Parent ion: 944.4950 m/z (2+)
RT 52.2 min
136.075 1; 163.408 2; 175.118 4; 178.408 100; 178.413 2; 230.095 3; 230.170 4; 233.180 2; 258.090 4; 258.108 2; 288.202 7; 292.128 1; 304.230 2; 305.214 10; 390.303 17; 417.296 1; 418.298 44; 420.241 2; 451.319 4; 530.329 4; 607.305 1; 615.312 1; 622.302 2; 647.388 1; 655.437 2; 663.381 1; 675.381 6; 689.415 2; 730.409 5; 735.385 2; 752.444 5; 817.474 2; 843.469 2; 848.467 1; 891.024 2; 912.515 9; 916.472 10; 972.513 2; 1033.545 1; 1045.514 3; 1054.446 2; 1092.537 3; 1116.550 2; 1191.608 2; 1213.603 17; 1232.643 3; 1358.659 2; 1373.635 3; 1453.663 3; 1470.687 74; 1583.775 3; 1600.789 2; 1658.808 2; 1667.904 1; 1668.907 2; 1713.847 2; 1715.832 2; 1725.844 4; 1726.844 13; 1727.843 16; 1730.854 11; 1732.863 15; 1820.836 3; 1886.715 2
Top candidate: (+304.21)-LPC(+57.02)PAEGEAELELR
How sure: high
Modified residues: a TMTpro tag on the N-terminus and carbamidomethylation on C3; Chemical formula: C75[13C]7H135N19[15N]2O27S; Theoretical neutral mass: 1886.9733 Da; Explained intensity: 49%; Cleavages seen: 10 of 13; Protein match: [F-actin]-monooxygenase MICAL3 (MICAL3, Q7RTP6); Protein's organism: Homo sapiens; Residues the ladder does not order: G7-E8, A9-E10, L11-E12
Annotated peaks:
136.075 1 none; 163.408 2 none; 175.118 4 y1; 178.408 100 none; 178.413 2 none; 230.095 3 internal PC(+57.02)-CO; 230.170 4 none; 233.180 2 none; 258.090 4 internal PC(+57.02); 258.108 2 internal AEG; 288.202 7 y2; 292.128 1 none; 304.230 2 none; 305.214 10 whole tag; 390.303 17 a1; 417.296 1 none; 418.298 44 b1; 420.241 2 none; 451.319 4 none; 530.329 4 y4; 607.305 1 y11²⁺; 615.312 1 none; 622.302 2 none; 647.388 1 a3; 655.437 2 none; 663.381 1 none; 675.381 6 b3; 689.415 2 none; 730.409 5 y6; 735.385 2 none; 752.444 5 none; 817.474 2 none; 843.469 2 b5; 848.467 1 none; 891.024 2 none; 912.515 9 none; 916.472 10 y8; 972.513 2 b6; 1033.545 1 none; 1045.514 3 y9; 1054.446 2 none; 1092.537 3 none; 1116.550 2 y10; 1191.608 2 none; 1213.603 17 y11; 1232.643 3 none; 1358.659 2 b10; 1373.635 3 y12; 1453.663 3 y13-NH3; 1470.687 74 y13; 1583.775 3 none; 1600.789 2 b12; 1658.808 2 none; 1667.904 1 none; 1668.907 2 none; 1713.847 2 none; 1715.832 2 none; 1725.844 4 none; 1726.844 13 none; 1727.843 16 none; 1730.854 11 none; 1732.863 15 none; 1820.836 3 none; 1886.715 2 none

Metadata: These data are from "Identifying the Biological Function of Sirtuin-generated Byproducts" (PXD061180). The biological material was derived from Homo sapiens. Conditions of this sample: strain: HCT116; material: cell lysate; extract: soluble fraction after 48-58 °C heat gradient; multiplexed treatments: water control, O-acetyl-ADP-ribose, ADP-ribose, nicotinamide, NAD, AMP (1 mM each). The proteins underwent trypsin digestion. Data were collected with HCD fragmentation on Orbitrap Fusion Lumos.